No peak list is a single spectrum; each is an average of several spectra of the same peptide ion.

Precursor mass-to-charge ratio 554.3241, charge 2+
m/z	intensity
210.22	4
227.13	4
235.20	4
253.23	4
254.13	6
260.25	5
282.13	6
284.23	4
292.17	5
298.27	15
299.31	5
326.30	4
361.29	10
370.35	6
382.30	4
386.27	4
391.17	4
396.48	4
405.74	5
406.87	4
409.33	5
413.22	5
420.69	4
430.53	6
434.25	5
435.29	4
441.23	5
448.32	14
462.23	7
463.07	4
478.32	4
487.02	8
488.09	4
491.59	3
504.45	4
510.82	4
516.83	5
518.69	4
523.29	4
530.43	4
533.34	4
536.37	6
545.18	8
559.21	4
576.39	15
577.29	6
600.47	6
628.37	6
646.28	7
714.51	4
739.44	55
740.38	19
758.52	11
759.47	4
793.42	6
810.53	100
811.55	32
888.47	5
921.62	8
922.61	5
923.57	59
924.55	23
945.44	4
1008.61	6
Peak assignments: 260.25 y2, 361.29 y3, 448.32 y4, 576.39 y5, 739.44 y6, 810.53 y7, 923.57 y8, 298.27 b3, 793.42 y7-NH3, 545.18 p-H2O^2, 577.29 y5+i, 740.38 y6+i, 811.55 y7+i, 924.55 y8+i
Rank 1: ALIAYQSTLK
Certainty: 0.99
Modified residues: none; Elemental formula: C51H86N12O15; Cleavages seen: 7 of 9; Protein's organism: Escherichia coli

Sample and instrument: Material from Escherichia coli was analysed. Spectra were acquired by HCD fragmentation. Fragments were measured at unit resolution, so match them within 0.5 m/z.